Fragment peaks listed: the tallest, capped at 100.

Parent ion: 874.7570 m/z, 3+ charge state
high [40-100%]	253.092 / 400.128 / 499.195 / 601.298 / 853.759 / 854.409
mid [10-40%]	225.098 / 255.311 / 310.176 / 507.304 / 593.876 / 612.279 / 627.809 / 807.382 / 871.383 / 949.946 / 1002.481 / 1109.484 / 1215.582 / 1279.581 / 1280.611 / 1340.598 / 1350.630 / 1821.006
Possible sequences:
- DHM[Oxidation]VLLEFVTAAGITHGM[Oxidation]DELYK: very high
Modifications: oxidation on M3 and oxidation on M18 | Monoisotopic mass: 2621.2506 Da | Matched intensity: 72% | Backbone bonds with an ion: 11 of 22 | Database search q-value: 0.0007 | Observed mass: 2621.249 Da | Order not shown by the fragments: D1-H2, L6-E7, F8-T10, G13-I14, T15-H16, G17-L21, Y22-K23
Annotated peaks:
y2: 310.176
y7: 871.383
y9: 1109.484
y11: 1279.581
y12: 1350.630
b2: 253.092
b3: 400.128
b4: 499.195
b5: 612.279
b7: 854.409
b10 2+: 601.298
y7-CH4SO: 807.382
b11-H2O 2+: 627.809
a2: 225.098

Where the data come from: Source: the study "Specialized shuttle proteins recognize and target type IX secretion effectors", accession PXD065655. Taxonomy: Flavobacterium johnsoniae. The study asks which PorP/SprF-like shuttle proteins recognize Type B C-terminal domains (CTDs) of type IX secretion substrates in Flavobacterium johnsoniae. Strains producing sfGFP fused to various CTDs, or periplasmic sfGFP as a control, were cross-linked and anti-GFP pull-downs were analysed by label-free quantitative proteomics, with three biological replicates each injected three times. Sample conditions: strain: CJ1827 (streptomycin-resistant derivative of ATCC 17061); material: cell lysate; medium: Casitone Yeast Extract (CYE); extract: anti-GFP co-immunoprecipitation after DSSO cross-linking. The digestion used trypsin. The data come from Q Exactive Plus. These are deconvoluted peaks, so an ion of higher charge, the precursor included, can appear at its 1+ m/z.